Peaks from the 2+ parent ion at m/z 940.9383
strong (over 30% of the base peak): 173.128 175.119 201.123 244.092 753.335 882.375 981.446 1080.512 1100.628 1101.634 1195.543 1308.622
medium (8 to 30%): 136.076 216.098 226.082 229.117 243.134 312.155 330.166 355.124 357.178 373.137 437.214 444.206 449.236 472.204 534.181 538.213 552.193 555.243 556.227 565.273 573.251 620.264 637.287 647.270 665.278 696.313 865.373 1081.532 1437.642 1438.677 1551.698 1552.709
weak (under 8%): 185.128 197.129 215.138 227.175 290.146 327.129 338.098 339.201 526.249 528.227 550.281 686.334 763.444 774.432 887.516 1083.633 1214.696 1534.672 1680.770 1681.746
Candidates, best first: unidentified

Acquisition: The protease used was trypsin. The instrument used was Q Exactive.